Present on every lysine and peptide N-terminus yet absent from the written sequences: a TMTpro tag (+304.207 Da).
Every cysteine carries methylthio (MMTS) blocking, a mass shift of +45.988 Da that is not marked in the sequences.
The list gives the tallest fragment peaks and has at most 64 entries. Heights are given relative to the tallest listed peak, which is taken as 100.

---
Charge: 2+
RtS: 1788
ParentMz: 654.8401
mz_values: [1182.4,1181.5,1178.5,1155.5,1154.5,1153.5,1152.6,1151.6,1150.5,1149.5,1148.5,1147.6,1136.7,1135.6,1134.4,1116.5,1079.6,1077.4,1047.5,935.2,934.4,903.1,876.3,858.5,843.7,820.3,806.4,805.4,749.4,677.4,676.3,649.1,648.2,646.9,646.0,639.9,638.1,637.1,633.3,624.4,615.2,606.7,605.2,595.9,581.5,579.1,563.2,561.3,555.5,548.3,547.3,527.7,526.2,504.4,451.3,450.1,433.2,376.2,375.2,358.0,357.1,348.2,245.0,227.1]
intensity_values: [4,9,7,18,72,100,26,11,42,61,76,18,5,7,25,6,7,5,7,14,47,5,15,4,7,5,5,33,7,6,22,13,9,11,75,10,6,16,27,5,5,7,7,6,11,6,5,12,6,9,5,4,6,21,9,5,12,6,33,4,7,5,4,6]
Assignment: QNEEELSR
Chance of being right: 0.99
PTMs: only the fixed ones | Molecular formula: C47[13C]7H90N14[15N]2O21 | Calculated mass: 1307.6642 Da | Share of listed intensity explained: 36% | Backbone bonds with an ion: 7 of 7 | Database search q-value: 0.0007 | From protein: Thyroid receptor-interacting protein 11 (TRIP11, Q15643) | Species: Homo sapiens | Measured neutral mass: 1307.666 Da
Labelled peaks:
* 375.2 = y3
* 504.4 = y4
* 633.3 = y5
* 876.3 = y7
* 433.2 = b1
* 547.3 = b2
* 676.3 = b3
* 805.4 = b4
* 934.4 = b5
* 1047.5 = b6
* 1134.4 = b7
* 245.0 = y2-17
* 357.1 = y3-18
* 615.2 = y5-18
* 1116.5 = b7-18
* 648.2 = a3
* 646.0 = p-18^2
* 376.2 = y3 13C
* 677.4 = b3 13C
* 806.4 = b4 13C
* 1135.6 = b7 13C

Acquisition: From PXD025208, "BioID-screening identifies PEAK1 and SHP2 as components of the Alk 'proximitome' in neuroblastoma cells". Species: Homo sapiens. Proteolysis: trypsin. Mass spectrometer Orbitrap Fusion Lumos, fragmentation CID. MS2 resolution: low (0.5 m/z tolerance).